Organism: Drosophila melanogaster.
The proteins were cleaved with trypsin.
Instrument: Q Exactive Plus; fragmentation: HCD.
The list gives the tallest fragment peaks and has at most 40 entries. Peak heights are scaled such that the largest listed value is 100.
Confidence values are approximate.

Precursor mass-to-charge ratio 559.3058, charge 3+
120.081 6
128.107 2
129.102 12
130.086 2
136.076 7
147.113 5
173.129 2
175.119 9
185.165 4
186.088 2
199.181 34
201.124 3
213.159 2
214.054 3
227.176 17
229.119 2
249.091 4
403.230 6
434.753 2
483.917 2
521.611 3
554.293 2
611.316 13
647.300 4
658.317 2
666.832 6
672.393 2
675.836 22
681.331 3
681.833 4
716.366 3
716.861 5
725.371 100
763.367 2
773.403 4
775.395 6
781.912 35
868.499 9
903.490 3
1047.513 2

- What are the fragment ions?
  175.119 y1 +R; 403.230 y3 +VE; 647.300 y5 +ED; 775.395 y6 +K; 903.490 y7 +K; 554.293 y9^2+ +GF; 611.316 y10^2+ +N; 675.836 y11^2+ +E; 725.371 y12^2+ +V; 483.917 y12^3+; 781.912 y13^2+ +L; 521.611 y13^3+; 227.176 b2 +IL; 666.832 y11-H2O^2+; 716.366 y12-H2O^2+; 716.861 y12-NH3^2+; 773.403 y13-NH3^2+; 199.181 a2; 185.165 LV-CO internal; 201.124 VE-CO internal; 213.159 LV internal; 229.119 VE internal; 120.081 F immonium

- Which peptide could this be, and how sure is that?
  ILVENGFKKEDVER (99%)